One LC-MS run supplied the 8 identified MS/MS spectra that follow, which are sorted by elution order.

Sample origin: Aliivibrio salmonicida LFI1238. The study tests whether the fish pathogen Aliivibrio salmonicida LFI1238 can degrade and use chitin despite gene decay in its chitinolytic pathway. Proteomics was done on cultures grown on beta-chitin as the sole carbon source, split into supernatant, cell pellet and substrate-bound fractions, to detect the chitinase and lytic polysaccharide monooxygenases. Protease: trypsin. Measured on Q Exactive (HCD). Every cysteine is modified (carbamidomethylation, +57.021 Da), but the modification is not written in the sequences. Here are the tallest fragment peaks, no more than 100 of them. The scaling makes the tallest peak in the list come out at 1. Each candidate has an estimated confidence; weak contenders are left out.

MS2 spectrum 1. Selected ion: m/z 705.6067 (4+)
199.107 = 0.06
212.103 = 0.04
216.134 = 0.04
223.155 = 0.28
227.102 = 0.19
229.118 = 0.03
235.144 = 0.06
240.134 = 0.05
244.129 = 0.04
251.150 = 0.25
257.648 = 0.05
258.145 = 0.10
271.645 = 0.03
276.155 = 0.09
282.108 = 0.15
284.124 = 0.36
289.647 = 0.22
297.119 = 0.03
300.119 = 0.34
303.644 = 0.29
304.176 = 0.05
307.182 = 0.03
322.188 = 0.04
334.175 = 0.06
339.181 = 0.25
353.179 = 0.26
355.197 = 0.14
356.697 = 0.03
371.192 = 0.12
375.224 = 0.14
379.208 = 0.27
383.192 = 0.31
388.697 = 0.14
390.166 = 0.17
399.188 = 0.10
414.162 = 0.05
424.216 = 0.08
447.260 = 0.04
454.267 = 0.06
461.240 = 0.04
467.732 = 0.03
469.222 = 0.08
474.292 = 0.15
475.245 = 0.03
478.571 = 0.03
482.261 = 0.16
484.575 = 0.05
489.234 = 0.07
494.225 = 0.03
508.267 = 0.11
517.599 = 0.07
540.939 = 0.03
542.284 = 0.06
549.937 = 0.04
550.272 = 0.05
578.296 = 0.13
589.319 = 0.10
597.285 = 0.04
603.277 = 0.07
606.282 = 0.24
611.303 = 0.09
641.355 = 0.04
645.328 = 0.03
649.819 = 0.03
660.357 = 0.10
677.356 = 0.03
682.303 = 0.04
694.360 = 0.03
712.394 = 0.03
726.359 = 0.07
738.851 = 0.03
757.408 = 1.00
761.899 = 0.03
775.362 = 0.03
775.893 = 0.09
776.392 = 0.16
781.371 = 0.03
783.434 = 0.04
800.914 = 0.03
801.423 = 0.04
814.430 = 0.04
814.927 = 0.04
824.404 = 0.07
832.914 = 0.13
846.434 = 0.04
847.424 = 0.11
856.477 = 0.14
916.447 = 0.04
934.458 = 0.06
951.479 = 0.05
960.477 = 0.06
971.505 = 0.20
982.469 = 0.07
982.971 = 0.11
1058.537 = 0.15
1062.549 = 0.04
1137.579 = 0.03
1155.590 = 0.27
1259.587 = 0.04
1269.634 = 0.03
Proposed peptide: HIAM(ox)HVAASKPEYVNPSDVPADVVEK - 0.99
Modified residues: oxidation on M4 | Calculated monoisotopic mass: 2818.3960 Da | Mass error: +0.6 ppm | Backbone bonds with an ion: 21 of 25 | Source protein: Elongation factor Ts (tsf, B6EK56)
Peak labels: 199.107: internal PE-CO, 212.103: internal NP, 216.134: internal SK, 223.155: a2, 227.102: internal PE, 229.118: internal VE, 251.150: b2, 258.145: y2-H2O, 276.155: y2, 282.108: internal PSD-H2O, 284.124: internal PAD, 300.119: internal PSD, 303.644: b5++, 304.176: b3-H2O, 322.188: b3, 353.179: b6++, 355.197: internal KPE, 375.224: y3, 379.208: y7++, 383.192: internal DVPA, 388.697: b7++, 390.166: internal PEY, 399.188: internal PSDV, 414.162: internal NPSD, 424.216: b8++, 467.732: b9++, 469.222: b4, 474.292: y4, 482.261: internal PADVV, 484.575: b13+++, 489.234: internal PEYV, 517.599: b14+++, 542.284: b5-CH4SO, 578.296: y11++, 589.319: y5, 603.277: internal PEYVN, 606.282: b5, 611.303: internal PADVVE, 641.355: b6-CH4SO, 660.357: y6, 712.394: b7-CH4SO, 726.359: b13++, 757.408: y7, 775.893: b14++, 776.392: b7, 824.404: b15-NH3++, 832.914: b15++, 847.424: b8, 856.477: y8, 916.447: b9-H2O, 934.458: b9, 971.505: y9, 982.469: b18++, 982.971: b18++ M+1, 1058.537: y10, 1062.549: b10, 1137.579: y11-H2O, 1155.590: y11, 1269.634: y12

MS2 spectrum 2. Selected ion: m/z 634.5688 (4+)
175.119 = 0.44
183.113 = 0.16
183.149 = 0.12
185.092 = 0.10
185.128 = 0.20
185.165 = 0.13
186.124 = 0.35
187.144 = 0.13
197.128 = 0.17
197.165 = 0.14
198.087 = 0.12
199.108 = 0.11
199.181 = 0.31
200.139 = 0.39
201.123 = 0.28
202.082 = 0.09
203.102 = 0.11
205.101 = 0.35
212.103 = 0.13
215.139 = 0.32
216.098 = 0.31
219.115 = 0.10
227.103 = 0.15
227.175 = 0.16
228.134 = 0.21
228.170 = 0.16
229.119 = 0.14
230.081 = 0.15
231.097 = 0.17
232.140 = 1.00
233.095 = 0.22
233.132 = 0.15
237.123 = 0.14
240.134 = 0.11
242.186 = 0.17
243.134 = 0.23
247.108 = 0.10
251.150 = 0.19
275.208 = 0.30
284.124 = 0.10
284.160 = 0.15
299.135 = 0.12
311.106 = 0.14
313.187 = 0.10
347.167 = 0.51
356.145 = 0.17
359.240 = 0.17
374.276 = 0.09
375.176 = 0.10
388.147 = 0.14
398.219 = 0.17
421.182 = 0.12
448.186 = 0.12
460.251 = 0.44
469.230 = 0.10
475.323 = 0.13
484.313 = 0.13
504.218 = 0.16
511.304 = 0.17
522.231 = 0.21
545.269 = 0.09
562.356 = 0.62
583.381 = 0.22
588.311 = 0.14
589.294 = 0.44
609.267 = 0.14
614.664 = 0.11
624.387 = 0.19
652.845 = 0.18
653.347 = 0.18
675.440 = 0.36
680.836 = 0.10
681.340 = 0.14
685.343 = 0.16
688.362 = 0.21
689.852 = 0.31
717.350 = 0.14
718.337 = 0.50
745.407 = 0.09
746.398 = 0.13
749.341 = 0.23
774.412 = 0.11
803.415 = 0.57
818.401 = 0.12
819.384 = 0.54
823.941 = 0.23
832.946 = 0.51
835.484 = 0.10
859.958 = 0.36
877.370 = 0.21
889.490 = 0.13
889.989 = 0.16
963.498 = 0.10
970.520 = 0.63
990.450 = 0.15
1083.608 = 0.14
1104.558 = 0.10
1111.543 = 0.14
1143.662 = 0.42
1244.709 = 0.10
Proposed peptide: MTNTYM(ox)LPGEHTPEEIISTVKK - 0.99
Modified residues: oxidation on M6 | Calculated monoisotopic mass: 2534.2397 Da | Mass error: +2.5 ppm | Backbone bonds with an ion: 11 of 21 | Source protein: Protein TldD (tldD, B6EM94)
Peak labels: 205.101: a2, 233.095: b2, 275.208: y2, 374.276: y3, 448.186: b4, 475.323: y4, 562.356: y5, 675.440: y6, 823.941: y15-H2O++, 832.946: y15++, 889.490: y16++, 889.989: y16++ M+1, 1143.662: y10, 1244.709: y11
Looks chimeric with: KILEVSNADLTEELNGR (3+, m/z 634.34): 175.119: y1, 232.140: y2, 242.186: b2, 484.313: b4, 583.381: b5, 588.311: y5, 717.350: y6, 818.401: y7, 970.520: b9, 1083.608: b10

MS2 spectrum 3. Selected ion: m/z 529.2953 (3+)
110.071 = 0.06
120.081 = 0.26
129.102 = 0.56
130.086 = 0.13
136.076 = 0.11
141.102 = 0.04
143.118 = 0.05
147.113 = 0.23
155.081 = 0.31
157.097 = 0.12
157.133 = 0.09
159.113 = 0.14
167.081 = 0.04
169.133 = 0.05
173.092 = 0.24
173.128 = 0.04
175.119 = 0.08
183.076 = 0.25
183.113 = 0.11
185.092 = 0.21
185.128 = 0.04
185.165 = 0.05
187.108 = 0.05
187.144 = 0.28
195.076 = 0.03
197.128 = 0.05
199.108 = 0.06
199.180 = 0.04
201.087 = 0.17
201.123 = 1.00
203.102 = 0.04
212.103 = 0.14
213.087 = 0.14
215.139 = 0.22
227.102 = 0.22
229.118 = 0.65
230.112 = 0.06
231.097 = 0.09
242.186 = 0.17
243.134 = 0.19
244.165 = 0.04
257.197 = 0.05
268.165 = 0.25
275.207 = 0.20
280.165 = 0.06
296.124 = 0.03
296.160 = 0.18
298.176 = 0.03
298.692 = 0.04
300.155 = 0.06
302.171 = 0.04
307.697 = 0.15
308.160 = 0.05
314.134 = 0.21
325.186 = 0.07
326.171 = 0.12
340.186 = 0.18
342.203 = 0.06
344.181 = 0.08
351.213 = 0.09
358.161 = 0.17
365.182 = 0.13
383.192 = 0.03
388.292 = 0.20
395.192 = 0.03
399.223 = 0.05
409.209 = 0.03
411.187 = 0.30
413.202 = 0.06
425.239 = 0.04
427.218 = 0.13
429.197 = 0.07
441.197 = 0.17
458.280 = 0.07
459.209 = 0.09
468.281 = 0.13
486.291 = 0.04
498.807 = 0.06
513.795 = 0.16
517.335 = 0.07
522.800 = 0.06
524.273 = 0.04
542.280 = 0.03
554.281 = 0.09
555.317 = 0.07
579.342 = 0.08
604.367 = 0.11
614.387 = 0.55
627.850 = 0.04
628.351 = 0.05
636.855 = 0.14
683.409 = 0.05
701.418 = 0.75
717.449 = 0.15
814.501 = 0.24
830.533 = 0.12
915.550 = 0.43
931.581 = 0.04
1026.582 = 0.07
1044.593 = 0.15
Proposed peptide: EAIDLETISPELKK - 0.99
Modified residues: none | Calculated monoisotopic mass: 1584.8611 Da | Mass error: +1.9 ppm | Backbone bonds with an ion: 12 of 13 | Source protein: DUF3069 domain-containing protein (VSAL_II0586, B6ERK7)
Peak labels: 129.102: y1-H2O, 130.086: y1-NH3, 147.113: y1, 173.092: a2, 183.076: b2-H2O, 201.087: b2, 257.197: y2-H2O, 275.207: y2, 280.165: internal ISP-H2O, 296.124: internal SPE-H2O, 296.160: b3-H2O, 298.176: internal ISP, 298.692: y5-H2O++, 300.155: internal AID, 302.171: internal TIS, 307.697: y5++, 314.134: internal SPE, 326.171: internal LET-H2O, 340.186: internal PEL, 342.203: internal IDL, 344.181: internal LET, 351.213: y6++, 358.161: internal DLE, 388.292: y3, 399.223: internal TISP, 411.187: b4-H2O, 427.218: internal ISPE, 429.197: b4, 458.280: y8++, 459.209: internal DLET, 468.281: internal PELK, 513.795: y9-H2O++, 517.335: y4, 522.800: y9++, 524.273: b5-H2O, 542.280: b5, 579.342: y10++, 614.387: y5, 627.850: y11-H2O++, 628.351: y11-H2O++ M+1, 636.855: y11++, 683.409: y6-H2O, 701.418: y6, 814.501: y7, 915.550: y8, 1026.582: y9-H2O, 1044.593: y9

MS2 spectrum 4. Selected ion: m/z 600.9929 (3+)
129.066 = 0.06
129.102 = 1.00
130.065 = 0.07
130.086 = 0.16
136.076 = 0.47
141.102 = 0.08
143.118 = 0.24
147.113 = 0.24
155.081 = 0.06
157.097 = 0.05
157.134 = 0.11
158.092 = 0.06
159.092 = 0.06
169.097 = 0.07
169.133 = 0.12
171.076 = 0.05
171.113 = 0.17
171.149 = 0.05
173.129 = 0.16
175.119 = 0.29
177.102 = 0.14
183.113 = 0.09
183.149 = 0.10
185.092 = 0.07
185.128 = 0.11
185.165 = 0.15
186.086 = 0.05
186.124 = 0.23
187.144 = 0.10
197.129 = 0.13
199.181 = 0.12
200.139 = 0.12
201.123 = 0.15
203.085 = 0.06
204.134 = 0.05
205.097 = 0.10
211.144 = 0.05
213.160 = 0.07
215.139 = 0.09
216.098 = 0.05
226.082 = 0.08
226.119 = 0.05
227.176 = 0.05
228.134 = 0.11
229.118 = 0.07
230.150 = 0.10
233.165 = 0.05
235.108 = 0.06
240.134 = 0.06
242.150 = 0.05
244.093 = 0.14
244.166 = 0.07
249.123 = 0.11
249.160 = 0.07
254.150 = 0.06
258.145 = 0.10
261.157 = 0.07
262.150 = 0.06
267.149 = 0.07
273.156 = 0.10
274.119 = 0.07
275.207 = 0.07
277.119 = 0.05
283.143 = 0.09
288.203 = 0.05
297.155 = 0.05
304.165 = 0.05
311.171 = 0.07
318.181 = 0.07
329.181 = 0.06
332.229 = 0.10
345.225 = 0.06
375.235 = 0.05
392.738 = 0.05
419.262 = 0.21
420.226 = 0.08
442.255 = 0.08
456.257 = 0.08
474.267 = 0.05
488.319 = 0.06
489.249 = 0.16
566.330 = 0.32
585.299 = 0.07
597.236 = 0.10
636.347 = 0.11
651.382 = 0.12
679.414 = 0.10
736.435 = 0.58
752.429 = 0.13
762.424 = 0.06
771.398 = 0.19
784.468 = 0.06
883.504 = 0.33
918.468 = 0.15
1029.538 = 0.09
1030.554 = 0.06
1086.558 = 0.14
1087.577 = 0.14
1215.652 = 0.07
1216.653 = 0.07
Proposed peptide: TKENIGAGFFGLFSGKK - 0.99
Modified residues: none | Calculated monoisotopic mass: 1799.9570 Da | Mass error: -0.1 ppm | Backbone bonds with an ion: 11 of 16 | Source protein: Signal recognition particle receptor FtsY (ftsY, B6ENV0)
Peak labels: 129.102: y1-H2O, 130.086: y1-NH3, 147.113: y1, 186.086: internal GAG, 230.150: b2, 242.150: internal IGA, 273.156: internal SGK, 275.207: y2, 318.181: internal FGL, 332.229: y3, 419.262: y4, 420.226: internal FSGK, 442.255: y8++, 566.330: y5, 679.414: y6, 736.435: y7, 771.398: b8, 883.504: y8, 918.468: b9, 1215.652: y12, 1216.653: y12 M+1

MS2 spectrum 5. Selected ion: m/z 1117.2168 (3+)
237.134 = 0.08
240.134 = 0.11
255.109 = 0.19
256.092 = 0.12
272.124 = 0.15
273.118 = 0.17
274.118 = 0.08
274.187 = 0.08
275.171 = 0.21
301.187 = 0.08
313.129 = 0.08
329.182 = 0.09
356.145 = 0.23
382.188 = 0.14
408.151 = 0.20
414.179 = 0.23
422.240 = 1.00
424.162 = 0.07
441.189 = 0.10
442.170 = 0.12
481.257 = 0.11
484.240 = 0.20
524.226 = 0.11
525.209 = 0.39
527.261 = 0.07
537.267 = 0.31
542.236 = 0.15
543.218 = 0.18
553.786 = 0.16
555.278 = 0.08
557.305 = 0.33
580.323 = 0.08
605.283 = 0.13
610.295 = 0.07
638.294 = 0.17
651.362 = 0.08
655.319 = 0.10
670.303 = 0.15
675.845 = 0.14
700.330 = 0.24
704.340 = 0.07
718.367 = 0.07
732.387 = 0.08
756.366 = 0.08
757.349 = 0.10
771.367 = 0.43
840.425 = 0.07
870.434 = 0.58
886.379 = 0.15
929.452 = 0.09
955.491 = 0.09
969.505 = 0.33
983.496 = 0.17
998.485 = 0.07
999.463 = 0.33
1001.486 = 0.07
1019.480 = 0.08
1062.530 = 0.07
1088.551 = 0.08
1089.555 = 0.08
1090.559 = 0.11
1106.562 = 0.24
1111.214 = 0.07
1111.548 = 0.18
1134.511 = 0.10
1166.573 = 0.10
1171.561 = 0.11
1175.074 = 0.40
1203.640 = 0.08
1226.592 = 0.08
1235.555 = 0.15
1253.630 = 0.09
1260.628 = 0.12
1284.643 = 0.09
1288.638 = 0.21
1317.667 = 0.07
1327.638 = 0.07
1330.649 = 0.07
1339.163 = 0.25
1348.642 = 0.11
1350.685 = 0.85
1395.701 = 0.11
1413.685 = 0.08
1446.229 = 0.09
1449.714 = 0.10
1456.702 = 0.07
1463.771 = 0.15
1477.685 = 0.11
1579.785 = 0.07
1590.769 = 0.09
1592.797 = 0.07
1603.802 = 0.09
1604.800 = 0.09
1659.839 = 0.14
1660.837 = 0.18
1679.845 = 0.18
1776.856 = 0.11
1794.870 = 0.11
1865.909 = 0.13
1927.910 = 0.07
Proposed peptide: QGSWTLTGGLPEEKADSELPFHVVAYDFGAK - 0.99
Modified residues: none | Calculated monoisotopic mass: 3348.6303 Da | Mass error: -0.5 ppm | Backbone bonds with an ion: 21 of 30 | Source protein: Carbamoyl phosphate synthase small chain (carA, B6ENC9)
Peak labels: 237.134: internal HV, 255.109: b3-H2O, 256.092: b3-NH3, 273.118: b3, 274.118: internal SW, 275.171: y3, 329.182: internal EKA, 356.145: internal PEE, 382.188: internal PFH, 422.240: y4, 441.189: b4-H2O, 442.170: b4-NH3, 481.257: internal PFHV, 484.240: internal PEEK, 537.267: y5, 542.236: b5-H2O, 543.218: b5-NH3, 553.786: y10++, 555.278: internal PEEKA, 580.323: internal PFHVV, 651.362: internal PFHVVA, 655.319: b6-H2O, 670.303: internal PEEKAD, 675.845: y12++, 700.330: y6, 732.387: y13++, 756.366: b7-H2O, 757.349: b7-NH3, 771.367: y7, 840.425: y15++, 870.434: y8, 969.505: y9, 983.496: b10-H2O, 1088.551: y10-H2O, 1089.555: y10-H2O M+1, 1090.559: y10-H2O M+2, 1106.562: y10, 1111.214: prec-H2O+++, 1111.548: prec-NH3+++, 1175.074: y21++, 1253.630: y11, 1288.638: y24++, 1330.649: y25-NH3++, 1339.163: y25++, 1350.685: y12, 1395.701: y26++, 1446.229: y27++, 1463.771: y13, 1592.797: y14, 1679.845: y15, 1776.856: y16-H2O, 1794.870: y16, 1865.909: y17

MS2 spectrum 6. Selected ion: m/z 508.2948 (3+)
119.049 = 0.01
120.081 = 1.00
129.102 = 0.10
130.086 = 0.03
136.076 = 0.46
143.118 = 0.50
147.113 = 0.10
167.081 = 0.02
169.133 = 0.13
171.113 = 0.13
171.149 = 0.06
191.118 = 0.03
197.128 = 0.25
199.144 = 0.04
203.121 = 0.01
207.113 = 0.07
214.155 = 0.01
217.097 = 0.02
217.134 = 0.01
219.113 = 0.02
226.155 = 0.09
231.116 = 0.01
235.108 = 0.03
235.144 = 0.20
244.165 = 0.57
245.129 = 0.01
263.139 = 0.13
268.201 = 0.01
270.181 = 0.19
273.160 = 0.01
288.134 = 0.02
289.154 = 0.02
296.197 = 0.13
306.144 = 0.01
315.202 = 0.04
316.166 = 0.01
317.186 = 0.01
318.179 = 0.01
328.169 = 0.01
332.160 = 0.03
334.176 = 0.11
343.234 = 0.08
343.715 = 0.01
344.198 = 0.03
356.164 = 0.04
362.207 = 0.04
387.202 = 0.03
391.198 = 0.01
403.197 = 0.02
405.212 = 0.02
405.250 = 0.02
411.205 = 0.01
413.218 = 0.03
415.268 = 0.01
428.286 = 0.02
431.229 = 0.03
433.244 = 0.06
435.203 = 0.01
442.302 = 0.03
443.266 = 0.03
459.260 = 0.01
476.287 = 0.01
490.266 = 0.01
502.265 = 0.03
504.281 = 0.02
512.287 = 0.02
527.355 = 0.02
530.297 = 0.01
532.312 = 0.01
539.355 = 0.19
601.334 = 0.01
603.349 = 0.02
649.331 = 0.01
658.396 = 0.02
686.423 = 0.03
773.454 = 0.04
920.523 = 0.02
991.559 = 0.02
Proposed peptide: GIYVVAFSFPVVPK - 0.99
Modified residues: none | Calculated monoisotopic mass: 1521.8595 Da | Mass error: +2.0 ppm | Backbone bonds with an ion: 12 of 13 | Source protein: 2-amino-3-ketobutyrate coenzyme A ligase (kbl, B6ESA3)
Peak labels: 120.081: immonium F, 129.102: y1-H2O, 130.086: y1-NH3, 136.076: immonium Y, 143.118: a2, 147.113: y1, 169.133: internal PV-CO, 171.113: b2, 171.149: internal VV-CO, 191.118: internal AF-CO, 197.128: internal PV, 199.144: internal VV, 207.113: internal FS-CO, 217.097: internal FS-H2O, 217.134: internal FP-CO, 219.113: internal AF, 226.155: y2-H2O, 235.108: internal FS, 235.144: internal YV-CO, 244.165: y2, 245.129: internal FP, 263.139: internal YV, 270.181: y5++, 288.134: internal AFS-H2O, 296.197: internal PVV, 306.144: internal AFS, 316.166: b3-H2O, 318.179: internal VAF, 332.160: internal SFP, 334.176: b3, 343.234: y3, 343.715: y6++, 344.198: internal FPV, 362.207: internal YVV, 405.212: internal VAFS, 405.250: a4, 431.229: internal SFPV, 433.244: b4, 442.302: y4, 443.266: internal FPVV, 532.312: b5, 539.355: y5, 603.349: b6, 686.423: y6, 773.454: y7, 920.523: y8, 991.559: y9

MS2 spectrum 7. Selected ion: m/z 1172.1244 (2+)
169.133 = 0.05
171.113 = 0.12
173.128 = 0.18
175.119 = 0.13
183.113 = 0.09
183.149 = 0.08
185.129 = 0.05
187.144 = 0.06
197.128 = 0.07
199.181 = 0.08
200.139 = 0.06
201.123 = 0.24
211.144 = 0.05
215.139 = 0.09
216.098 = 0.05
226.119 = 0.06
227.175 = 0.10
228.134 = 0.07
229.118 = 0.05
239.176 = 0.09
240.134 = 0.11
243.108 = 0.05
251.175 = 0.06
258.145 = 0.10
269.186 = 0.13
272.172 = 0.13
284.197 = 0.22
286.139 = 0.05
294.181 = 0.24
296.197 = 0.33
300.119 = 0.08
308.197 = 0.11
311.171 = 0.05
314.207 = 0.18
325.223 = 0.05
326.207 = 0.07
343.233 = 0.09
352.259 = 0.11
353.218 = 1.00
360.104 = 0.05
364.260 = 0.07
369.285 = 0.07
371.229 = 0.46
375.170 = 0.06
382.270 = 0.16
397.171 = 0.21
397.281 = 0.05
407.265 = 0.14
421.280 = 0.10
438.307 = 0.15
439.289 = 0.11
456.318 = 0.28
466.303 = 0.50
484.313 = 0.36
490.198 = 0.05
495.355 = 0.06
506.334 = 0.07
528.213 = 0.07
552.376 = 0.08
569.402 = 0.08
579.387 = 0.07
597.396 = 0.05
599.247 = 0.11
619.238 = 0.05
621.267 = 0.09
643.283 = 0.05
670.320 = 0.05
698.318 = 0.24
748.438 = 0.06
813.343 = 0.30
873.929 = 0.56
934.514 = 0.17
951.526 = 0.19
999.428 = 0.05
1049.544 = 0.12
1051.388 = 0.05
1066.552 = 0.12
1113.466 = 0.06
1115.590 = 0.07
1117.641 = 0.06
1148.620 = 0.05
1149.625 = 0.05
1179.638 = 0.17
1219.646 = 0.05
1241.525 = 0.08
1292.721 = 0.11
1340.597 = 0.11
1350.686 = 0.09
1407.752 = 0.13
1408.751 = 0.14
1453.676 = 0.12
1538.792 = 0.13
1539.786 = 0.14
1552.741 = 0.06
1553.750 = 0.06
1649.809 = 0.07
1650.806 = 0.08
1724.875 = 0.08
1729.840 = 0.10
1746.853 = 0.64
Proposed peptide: ISLLGIPPSDMAVDWNQVIFK - 0.98
Modified residues: none | Calculated monoisotopic mass: 2342.2344 Da | Mass error: -0.1 ppm | Backbone bonds with an ion: 15 of 20 | Source protein: L-threonine 3-dehydrogenase (tdh, B6ESA4)
Peak labels: 173.128: a2, 183.113: b2-H2O, 201.123: b2, 284.197: internal LLG, 286.139: internal AVD, 294.181: y2, 296.197: b3-H2O, 300.119: internal PSD, 308.197: internal IPP, 314.207: b3, 371.229: internal SLLG, 397.171: internal PPSD, 397.281: internal LLGI, 407.265: y3, 456.318: a5, 466.303: b5-H2O, 484.313: b5, 506.334: y4, 528.213: internal PPSDM, 569.402: a6, 579.387: b6-H2O, 597.396: b6, 599.247: internal PPSDMA, 748.438: y6, 873.929: y15++, 934.514: y7, 1049.544: y8, 1115.590: y20++, 1219.646: y10, 1350.686: y11, 1552.741: y13, 1553.750: y13 M+1, 1649.809: y14, 1650.806: y14 M+1, 1729.840: y15-NH3, 1746.853: y15

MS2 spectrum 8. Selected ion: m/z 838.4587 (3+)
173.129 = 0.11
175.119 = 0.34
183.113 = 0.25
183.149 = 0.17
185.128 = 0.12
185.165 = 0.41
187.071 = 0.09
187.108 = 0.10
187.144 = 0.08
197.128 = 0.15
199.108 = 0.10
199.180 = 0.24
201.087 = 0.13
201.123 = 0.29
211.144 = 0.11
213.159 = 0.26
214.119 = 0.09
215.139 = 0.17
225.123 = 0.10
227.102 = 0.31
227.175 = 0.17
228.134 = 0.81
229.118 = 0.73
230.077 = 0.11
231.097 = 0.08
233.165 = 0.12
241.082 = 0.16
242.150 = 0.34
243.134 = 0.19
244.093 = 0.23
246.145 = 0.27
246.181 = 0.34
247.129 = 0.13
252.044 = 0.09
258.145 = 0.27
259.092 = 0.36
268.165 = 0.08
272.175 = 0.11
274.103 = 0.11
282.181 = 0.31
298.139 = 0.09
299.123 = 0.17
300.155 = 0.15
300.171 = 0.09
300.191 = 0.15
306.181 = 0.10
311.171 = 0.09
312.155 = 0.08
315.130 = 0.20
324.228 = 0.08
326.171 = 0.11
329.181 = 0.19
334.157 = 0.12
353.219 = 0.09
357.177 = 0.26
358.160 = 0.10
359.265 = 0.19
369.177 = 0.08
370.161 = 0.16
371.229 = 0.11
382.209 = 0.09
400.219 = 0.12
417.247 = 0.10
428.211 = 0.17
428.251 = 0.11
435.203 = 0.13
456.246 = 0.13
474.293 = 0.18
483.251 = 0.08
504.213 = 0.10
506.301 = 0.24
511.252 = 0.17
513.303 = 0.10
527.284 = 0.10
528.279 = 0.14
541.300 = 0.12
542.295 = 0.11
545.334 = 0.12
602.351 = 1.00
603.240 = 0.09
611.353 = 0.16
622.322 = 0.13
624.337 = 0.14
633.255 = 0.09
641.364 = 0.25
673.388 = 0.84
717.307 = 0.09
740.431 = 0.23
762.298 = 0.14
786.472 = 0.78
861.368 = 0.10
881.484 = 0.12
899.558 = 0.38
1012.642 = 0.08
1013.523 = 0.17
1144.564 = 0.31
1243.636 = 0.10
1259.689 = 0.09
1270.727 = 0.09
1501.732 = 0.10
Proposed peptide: VISAGNVVTGDMVEELILAGADIVK - 0.99
Modified residues: none | Calculated monoisotopic mass: 2512.3458 Da | Mass error: +3.4 ppm | Backbone bonds with an ion: 19 of 24 | Source protein: GMP reductase (guaC, B6ERC3)
Peak labels: 185.165: a2, 213.159: b2, 242.150: internal LAG, 244.093: internal GAD, 246.181: y2, 258.145: internal VTG, 274.103: internal TGD, 282.181: b3-H2O, 300.155: internal ADI, 300.191: b3, 315.130: internal AGAD, 329.181: internal ISAG, 353.219: b4-H2O, 357.177: internal GADI, 358.160: internal VEE, 359.265: y3, 371.229: b4, 428.251: b5, 474.293: y4, 542.295: b6, 545.334: y5, 602.351: y6, 624.337: b7-NH3, 641.364: b7, 673.388: y7, 740.431: b8, 786.472: y8, 899.558: y9, 1012.642: y10, 1013.523: b11, 1144.564: b12, 1243.636: b13, 1270.727: y12, 1501.732: b15